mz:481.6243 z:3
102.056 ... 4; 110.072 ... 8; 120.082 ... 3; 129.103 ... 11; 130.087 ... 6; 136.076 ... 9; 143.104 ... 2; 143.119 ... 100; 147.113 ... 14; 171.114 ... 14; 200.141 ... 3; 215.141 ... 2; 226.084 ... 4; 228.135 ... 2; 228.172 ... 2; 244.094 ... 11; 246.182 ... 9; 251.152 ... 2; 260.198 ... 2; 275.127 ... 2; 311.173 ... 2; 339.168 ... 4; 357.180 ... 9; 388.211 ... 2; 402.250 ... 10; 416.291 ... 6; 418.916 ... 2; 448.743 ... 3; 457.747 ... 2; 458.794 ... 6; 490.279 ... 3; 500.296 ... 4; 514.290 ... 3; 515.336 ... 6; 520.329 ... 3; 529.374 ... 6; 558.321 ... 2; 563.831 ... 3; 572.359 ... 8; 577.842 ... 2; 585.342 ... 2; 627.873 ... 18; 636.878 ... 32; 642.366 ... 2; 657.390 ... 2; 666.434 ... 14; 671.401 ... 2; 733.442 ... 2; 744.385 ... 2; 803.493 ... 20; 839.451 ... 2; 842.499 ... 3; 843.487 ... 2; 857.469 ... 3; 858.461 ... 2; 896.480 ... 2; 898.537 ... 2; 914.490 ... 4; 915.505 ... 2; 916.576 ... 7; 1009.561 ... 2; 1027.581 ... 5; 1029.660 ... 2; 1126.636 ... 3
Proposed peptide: GIENLIHHIGIVK, confident, 99%
Modified residues: none
Calculated monoisotopic mass: 1441.8405 Da
Precursor mass error: +7.3 ppm
Bond coverage: 10 of 12
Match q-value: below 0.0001
Neutral mass: 1441.851 Da
Peak annotations: [(147.113, "y1"), (246.182, "y2"), (416.291, "y4"), (529.374, "y5"), (666.434, "y6"), (803.493, "y7"), (402.250, "y7^2+"), (916.576, "y8"), (458.794, "y8^2+"), (1029.660, "y9"), (515.336, "y9^2+"), (572.359, "y10^2+"), (636.878, "y11^2+"), (171.114, "b2"), (914.490, "b8"), (457.747, "b8^2+"), (1027.581, "b9"), (514.290, "b9^2+"), (129.103, "y1-H2O"), (130.087, "y1-NH3"), (228.172, "y2-H2O"), (627.873, "y11-H2O^2+"), (896.480, "b8-H2O"), (448.743, "b8-H2O^2+"), (1009.561, "b9-H2O"), (143.119, "a2"), (200.141, "int. NL-CO"), (226.084, "int. EN-H2O"), (228.135, "int. NL"), (244.094, "int. EN"), (251.152, "int. IH"), (275.127, "int. HH"), (339.168, "int. IEN-H2O"), (357.180, "int. IEN"), (388.211, "int. IHH"), (102.056, "Imm-E"), (110.072, "Imm-H")]

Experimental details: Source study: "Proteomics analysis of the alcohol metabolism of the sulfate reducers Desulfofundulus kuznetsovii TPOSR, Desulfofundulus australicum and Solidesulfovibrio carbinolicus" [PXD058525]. Experimental condition: material: cells; genotype: wild type; treatment: electron donor: methanol; dose: 20 mM; medium: sulfate basal medium with cobalt and vitamin B12; time: mid-exponential phase. Proteolysis was carried out with trypsin. Run on Orbitrap Exploris 480, fragmented with HCD.